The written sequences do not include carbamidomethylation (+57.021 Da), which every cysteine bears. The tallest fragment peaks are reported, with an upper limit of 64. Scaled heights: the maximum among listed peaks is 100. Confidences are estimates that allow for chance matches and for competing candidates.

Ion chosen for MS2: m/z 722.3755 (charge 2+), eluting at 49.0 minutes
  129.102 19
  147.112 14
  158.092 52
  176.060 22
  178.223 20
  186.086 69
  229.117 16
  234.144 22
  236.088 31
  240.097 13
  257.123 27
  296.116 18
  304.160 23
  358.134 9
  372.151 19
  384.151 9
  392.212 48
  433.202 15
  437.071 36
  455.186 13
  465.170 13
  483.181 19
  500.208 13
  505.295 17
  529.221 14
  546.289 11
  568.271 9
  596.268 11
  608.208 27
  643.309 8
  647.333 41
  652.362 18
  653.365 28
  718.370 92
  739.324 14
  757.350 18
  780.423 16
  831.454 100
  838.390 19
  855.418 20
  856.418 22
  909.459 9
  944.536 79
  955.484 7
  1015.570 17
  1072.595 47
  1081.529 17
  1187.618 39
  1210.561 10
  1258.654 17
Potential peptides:
1) NAADGALLATLEER (0.99)
Modifications: none | Calculated mass: 1442.7365 Da | Precursor mass error: -0.1 ppm | Share of listed intensity explained: 56% | Cleavages seen: 11 of 13 | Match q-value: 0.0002
Labelled peaks: y7 = 831.454, y6 = 718.370, y8 = 944.536, b2 = 186.086, a2 = 158.092, y10 = 1072.595, y5 = 647.333, y11 = 1187.618, b3 = 257.123, y2 = 304.160, b6-NH3 = 483.181, b4 = 372.151, y12 = 1258.654, y9 = 1015.570, y3 = 433.202, b6 = 500.208, b3-NH3 = 240.097, b7-NH3 = 596.268, y4 = 546.289
Looks chimeric with: LGEDNINVVEGNEQFISASK/3 at m/z 721.69, with y1 = 147.112, y2 = 234.144, y4 = 392.212, y5 = 505.295, b5 = 529.221, y6 = 652.362, y7 = 780.423, b8 = 855.418, y8 = 909.459

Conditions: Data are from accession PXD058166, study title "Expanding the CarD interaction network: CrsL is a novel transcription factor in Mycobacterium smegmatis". The sample was sourced from Mycolicibacterium smegmatis. Recorded for this sample: material: cells; genotype: CarD-FLAG; treatment: anhydrotetracycline induction; dose: 1 ng/mL anhydrotetracycline; time: stationary phase (24 h); medium: Middlebrook 7H9 with 0.2% glycerol and 0.05% Tween 80; extract: anti-FLAG immunoprecipitation eluate. The digesting enzyme was trypsin. Fragmentation by HCD; spectra measured on Orbitrap Fusion Lumos.